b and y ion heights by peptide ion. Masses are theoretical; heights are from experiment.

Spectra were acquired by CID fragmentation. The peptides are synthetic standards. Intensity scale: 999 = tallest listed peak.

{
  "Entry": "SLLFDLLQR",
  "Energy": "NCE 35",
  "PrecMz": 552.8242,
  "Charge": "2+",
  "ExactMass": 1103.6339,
  "msms": [[175.119, 56, "y1"], [201.123, 283, "b2"], [265.176, 1, "y4^2"], [303.178, 266, "y2"], [314.207, 342, "b3"], [322.690, 1, "y5^2"], [396.224, 6, "y6^2"], [416.262, 241, "y3"], [452.766, 682, "y7^2"], [461.276, 191, "b4"], [509.308, 21, "y8^2"], [529.346, 132, "y4"], [576.303, 72, "b5"], [644.373, 541, "y5"], [689.387, 128, "b6"], [791.441, 999, "y6"], [802.471, 171, "b7"], [904.525, 732, "y7"], [930.529, 142, "b8"], [1017.609, 1, "y8"]]
}

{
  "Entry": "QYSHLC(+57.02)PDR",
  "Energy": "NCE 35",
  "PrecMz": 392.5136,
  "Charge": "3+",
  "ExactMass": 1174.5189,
  "msms": [[145.577, 2, "y2^2"], [175.119, 315, "y1"], [194.103, 250, "y3^2"], [274.118, 216, "y4^2"], [290.146, 66, "y2"], [292.129, 81, "b2"], [315.156, 506, "b5^2"], [330.660, 625, "y5^2"], [379.161, 29, "b3"], [395.171, 3, "b6^2"], [399.190, 233, "y6^2"], [442.706, 999, "y7^2"], [443.697, 85, "b7^2"], [501.211, 77, "b8^2"], [516.220, 179, "b4"], [524.237, 447, "y8^2"], [547.229, 212, "y4"], [629.304, 608, "b5"], [660.313, 25, "y5"]]
}

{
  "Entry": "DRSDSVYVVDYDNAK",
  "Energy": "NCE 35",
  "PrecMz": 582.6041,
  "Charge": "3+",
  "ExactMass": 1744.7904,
  "msms": [[180.087, 1, "b3^2"], [218.150, 10, "y2"], [224.114, 6, "y4^2"], [272.135, 8, "b2"], [281.117, 3, "b5^2"], [330.651, 15, "b6^2"], [332.193, 29, "y3"], [359.167, 8, "b3"], [363.159, 10, "y6^2"], [412.693, 485, "y7^2"], [447.220, 195, "y4"], [461.717, 804, "b8^2"], [462.227, 621, "y8^2"], [474.194, 27, "b4"], [511.251, 677, "b9^2"], [543.759, 144, "y9^2"], [561.226, 255, "b5"], [568.765, 138, "b10^2"], [593.293, 14, "y10^2"], [610.283, 352, "y5"], [650.296, 141, "b11^2"], [660.295, 228, "b6"], [694.322, 16, "y12^2"], [707.810, 71, "b12^2"], [725.310, 999, "y6"], [737.838, 17, "y13^2"], [764.831, 34, "b13^2"], [800.350, 141, "b14^2"], [815.889, 12, "y14^2"], [823.358, 445, "b7"], [824.378, 804, "y7"], [922.427, 431, "b8"], [923.447, 289, "y8"], [1021.495, 11, "b9"], [1086.510, 19, "y9"], [1136.522, 12, "b10"], [1272.611, 1, "y11"]]
}

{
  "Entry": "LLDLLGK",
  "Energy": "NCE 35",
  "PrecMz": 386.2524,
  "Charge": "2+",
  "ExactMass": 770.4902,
  "msms": [[147.113, 4, "y1"], [204.134, 34, "y2"], [227.175, 279, "b2"], [317.218, 25, "y3"], [329.710, 2, "y6^2"], [342.202, 44, "b3"], [430.302, 46, "y4"], [455.286, 20, "b4"], [545.329, 999, "y5"], [568.370, 19, "b5"], [625.392, 6, "b6"], [658.413, 133, "y6"]]
}

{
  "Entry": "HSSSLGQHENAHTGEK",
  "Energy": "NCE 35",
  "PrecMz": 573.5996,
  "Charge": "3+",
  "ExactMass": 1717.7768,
  "msms": [[225.098, 191, "b2"], [276.155, 26, "y2"], [333.177, 167, "y3"], [417.696, 109, "b8^2"], [434.225, 414, "y4"], [443.207, 119, "y8^2"], [482.218, 318, "b9^2"], [511.736, 441, "y9^2"], [569.268, 197, "b6"], [604.276, 42, "y11^2"], [642.321, 41, "y6"], [660.818, 257, "y12^2"], [697.326, 180, "b7"], [704.334, 210, "y13^2"], [747.850, 433, "y14^2"], [786.843, 388, "b15^2"], [791.366, 999, "y15^2"], [885.406, 189, "y8"], [1022.465, 24, "y9"], [1148.508, 48, "b11"], [1150.524, 54, "y10"]]
}

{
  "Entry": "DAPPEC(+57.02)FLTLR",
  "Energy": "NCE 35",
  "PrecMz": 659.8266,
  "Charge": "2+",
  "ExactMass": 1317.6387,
  "msms": [[187.071, 1, "b2"], [284.124, 4, "b3"], [288.203, 5, "y2"], [325.205, 1, "y5^2"], [381.177, 1, "b4"], [389.251, 14, "y3"], [405.221, 1, "y6^2"], [469.742, 1, "y7^2"], [502.335, 5, "y4"], [510.219, 5, "b5"], [518.268, 2, "y8^2"], [566.795, 999, "y9^2"], [602.313, 21, "y10^2"], [649.403, 5, "y5"], [670.250, 2, "b6"], [809.434, 7, "y6"], [817.319, 4, "b7"], [930.403, 10, "b8"], [938.476, 2, "y7"], [1031.450, 4, "b9"], [1035.529, 35, "y8"], [1132.582, 8, "y9"], [1144.534, 3, "b10"]]
}

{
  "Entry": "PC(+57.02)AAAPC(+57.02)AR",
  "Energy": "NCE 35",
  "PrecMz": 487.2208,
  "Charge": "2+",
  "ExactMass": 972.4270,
  "msms": [[175.119, 5, "y1"], [246.156, 3, "y2"], [252.123, 4, "y4^2"], [258.091, 411, "b2"], [287.642, 3, "y5^2"], [329.128, 274, "b3"], [358.679, 1, "y7^2"], [400.165, 183, "b4"], [406.187, 11, "y3"], [438.694, 209, "y8^2"], [471.202, 269, "b5"], [503.239, 641, "y4"], [568.255, 5, "b6"], [574.277, 325, "y5"], [645.314, 467, "y6"], [716.351, 999, "y7"], [728.285, 6, "b7"], [799.323, 13, "b8"], [876.381, 110, "y8"]]
}

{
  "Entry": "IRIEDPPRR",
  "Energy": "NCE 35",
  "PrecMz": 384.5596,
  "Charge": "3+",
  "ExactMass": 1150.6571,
  "msms": [[166.114, 1, "y2^2"], [175.119, 15, "y1"], [192.142, 1, "b3^2"], [214.640, 15, "y3^2"], [263.166, 999, "y4^2"], [270.192, 1, "b2"], [314.177, 1, "b5^2"], [320.680, 4, "y5^2"], [331.220, 1, "y2"], [362.703, 1, "b6^2"], [411.229, 3, "b7^2"], [428.273, 18, "y3"], [441.743, 1, "y7^2"], [489.280, 1, "b8^2"], [512.319, 4, "b4"], [519.794, 1, "y8^2"], [627.346, 334, "b5"], [724.399, 1, "b6"]]
}

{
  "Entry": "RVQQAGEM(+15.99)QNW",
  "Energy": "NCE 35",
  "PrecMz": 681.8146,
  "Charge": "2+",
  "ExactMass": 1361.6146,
  "msms": [[205.097, 18, "y1"], [256.177, 54, "b2"], [319.140, 102, "y2"], [384.235, 218, "b3"], [385.201, 30, "b7^2"], [447.199, 63, "y3"], [458.719, 37, "b8^2"], [512.294, 260, "b4"], [522.748, 63, "b9^2"], [579.770, 999, "b10^2"], [583.331, 469, "b5"], [594.234, 166, "y4"], [640.353, 107, "b6"], [723.277, 25, "y5"], [769.395, 289, "b7"], [780.298, 197, "y6"], [851.335, 150, "y7"], [916.431, 211, "b8"], [979.394, 134, "y8"], [1044.489, 226, "b9"], [1107.452, 55, "y9"], [1158.532, 71, "b10"]]
}

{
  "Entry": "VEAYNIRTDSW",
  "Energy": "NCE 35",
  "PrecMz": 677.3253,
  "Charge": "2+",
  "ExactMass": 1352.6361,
  "msms": [[205.097, 97, "y1"], [229.118, 423, "b2"], [292.129, 264, "y2"], [300.155, 271, "b3"], [389.198, 20, "y6^2"], [407.156, 19, "y3"], [446.220, 10, "y7^2"], [463.219, 110, "b4"], [474.251, 7, "b8^2"], [508.204, 157, "y4"], [531.764, 28, "b9^2"], [563.270, 455, "y9^2"], [575.280, 181, "b10^2"], [577.262, 119, "b5"], [627.791, 163, "y10^2"], [664.305, 868, "y5"], [690.346, 145, "b6"], [777.389, 384, "y6"], [846.447, 366, "b7"], [891.432, 681, "y7"], [947.495, 64, "b8"], [1054.495, 375, "y8"], [1062.521, 382, "b9"], [1125.532, 999, "y9"], [1149.553, 398, "b10"], [1254.575, 39, "y10"]]
}

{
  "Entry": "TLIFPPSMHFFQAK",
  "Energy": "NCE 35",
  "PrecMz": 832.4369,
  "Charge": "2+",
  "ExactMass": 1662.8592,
  "msms": [[328.223, 144, "b3"], [346.208, 14, "y3"], [454.726, 7, "y7^2"], [475.292, 103, "b4"], [493.277, 28, "y4"], [498.242, 27, "y8^2"], [546.768, 50, "y9^2"], [572.344, 24, "b5"], [586.302, 74, "b10^2"], [595.295, 570, "y10^2"], [640.345, 32, "y5"], [659.836, 21, "b11^2"], [668.829, 751, "y11^2"], [669.397, 751, "b6"], [725.371, 480, "y12^2"], [756.429, 19, "b7"], [759.384, 30, "b13^2"], [777.404, 63, "y6"], [781.913, 31, "y13^2"], [887.470, 37, "b8"], [908.445, 28, "y7"], [995.477, 25, "y8"], [1024.528, 31, "b9"], [1092.530, 156, "y9"], [1171.597, 41, "b10"], [1189.582, 999, "y10"], [1318.665, 17, "b11"], [1336.651, 108, "y11"], [1446.724, 19, "b12"], [1449.735, 22, "y12"], [1517.761, 27, "b13"]]
}

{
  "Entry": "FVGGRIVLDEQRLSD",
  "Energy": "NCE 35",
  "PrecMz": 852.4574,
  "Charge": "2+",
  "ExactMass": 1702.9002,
  "msms": [[247.144, 4, "b2"], [304.166, 2, "b3"], [334.161, 5, "y3"], [361.187, 4, "b4"], [365.224, 1, "b7^2"], [431.699, 3, "y7^2"], [479.279, 1, "b9^2"], [488.241, 1, "y8^2"], [490.262, 21, "y4"], [517.288, 56, "b5"], [543.801, 4, "b10^2"], [594.317, 2, "y10^2"], [607.830, 7, "b11^2"], [618.321, 241, "y5"], [630.372, 22, "b6"], [672.367, 54, "y11^2"], [685.881, 192, "b12^2"], [729.389, 259, "y13^2"], [729.441, 259, "b7"], [742.423, 51, "b13^2"], [747.363, 649, "y6"], [778.923, 15, "y14^2"], [785.939, 183, "b14^2"], [842.525, 62, "b8"], [862.390, 58, "y7"], [957.552, 999, "b9"], [975.474, 91, "y8"], [1074.543, 75, "y9"], [1086.594, 294, "b10"], [1187.627, 97, "y10"], [1214.653, 37, "b11"], [1343.728, 1, "y11"], [1400.749, 1, "y12"], [1457.771, 1, "y13"], [1483.838, 1, "b13"], [1570.870, 1, "b14"]]
}

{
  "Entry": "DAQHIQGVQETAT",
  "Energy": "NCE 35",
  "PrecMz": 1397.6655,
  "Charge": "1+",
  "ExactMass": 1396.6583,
  "msms": [[421.193, 1, "y4"], [452.189, 94, "b4"], [549.251, 12, "y5"], [565.273, 291, "b5"], [648.320, 10, "y6"], [693.331, 400, "b6"], [705.341, 9, "y7"], [750.353, 211, "b7"], [833.400, 161, "y8"], [849.421, 860, "b8"], [946.484, 89, "y9"], [977.480, 418, "b9"], [1083.543, 290, "y10"], [1106.522, 713, "b10"], [1207.570, 378, "b11"], [1211.601, 25, "y11"], [1278.607, 999, "b12"], [1282.639, 260, "y12"]]
}

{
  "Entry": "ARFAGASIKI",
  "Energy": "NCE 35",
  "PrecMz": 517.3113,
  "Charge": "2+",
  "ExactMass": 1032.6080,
  "msms": [[228.146, 7, "b2"], [252.140, 1, "b5^2"], [260.197, 140, "y2"], [294.689, 1, "y6^2"], [330.208, 1, "y7^2"], [331.174, 14, "b7^2"], [373.281, 33, "y3"], [375.214, 6, "b3"], [446.251, 20, "b4"], [451.764, 55, "b9^2"], [481.793, 6, "y9^2"], [503.272, 36, "b5"], [531.350, 5, "y5"], [574.310, 63, "b6"], [588.372, 6, "y6"], [659.409, 3, "y7"], [661.342, 143, "b7"], [774.426, 999, "b8"], [806.477, 21, "y8"], [902.521, 51, "b9"], [962.578, 1, "y9"]]
}